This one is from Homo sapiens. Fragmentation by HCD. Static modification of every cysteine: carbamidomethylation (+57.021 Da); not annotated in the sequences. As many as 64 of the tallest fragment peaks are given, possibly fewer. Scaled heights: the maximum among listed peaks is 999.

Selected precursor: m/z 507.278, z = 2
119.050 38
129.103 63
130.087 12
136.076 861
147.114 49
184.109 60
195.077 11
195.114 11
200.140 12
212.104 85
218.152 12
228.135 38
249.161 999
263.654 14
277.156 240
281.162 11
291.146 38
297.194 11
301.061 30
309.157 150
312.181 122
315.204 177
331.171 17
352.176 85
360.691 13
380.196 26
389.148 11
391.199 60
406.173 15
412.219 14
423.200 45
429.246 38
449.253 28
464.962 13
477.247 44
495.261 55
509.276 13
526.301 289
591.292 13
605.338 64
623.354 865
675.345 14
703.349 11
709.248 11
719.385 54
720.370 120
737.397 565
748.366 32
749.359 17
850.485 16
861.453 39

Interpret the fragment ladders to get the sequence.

Precursor m/z 507.278 at 2+ works out to 1012.541 Da neutral mass.

With water plus a proton (19.018) as the starting point, the y ladder from the C-terminus reads:
y1 147.114: +128.096 = K
y2 218.152: +71.038 = A
y3 315.204: +97.052 = P
y4 429.246: +114.042 = N
y5 526.301: +97.055 = P
y6 623.354: +97.053 = P
y7 737.397: +114.043 = N
y8 850.485: +113.088 = L/I
Gap between the last y ion and the whole peptide (MH+): 163.06 = Y

b-ion series, N-terminus onward, starting at 1.007 (a proton):
b2 277.156: +276.149 = perhaps L/I + Y (order unknown)
b3 391.199: +114.043 = N

Spectrum assigned to YINPPNPAK (calc. 1012.534 Da). Caveat: nothing in these steps tells L from I.

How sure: very high
Peaks accounted for:
- 129.103: y1-H2O
- 130.087: y1-NH3
- 136.076: immonium Y
- 147.114: y1
- 184.109: int NP-CO
- 195.114: int PP
- 200.140: y2-H2O
- 212.104: int NP
- 218.152: y2
- 228.135: int IN
- 249.161: a2
- 263.654: y5^2
- 277.156: b2
- 297.194: y3-H2O
- 309.157: int NPP
- 312.181: y6^2
- 315.204: y3
- 360.691: y7-NH3^2
- 380.196: int PNPA
- 391.199: b3
- 412.219: y4-NH3
- 423.200: int NPPN
- 429.246: y4
- 477.247: int PPNPA
- 509.276: y5-NH3
- 526.301: y5
- 623.354: y6
- 720.370: y7-NH3
- 737.397: y7
- 850.485: y8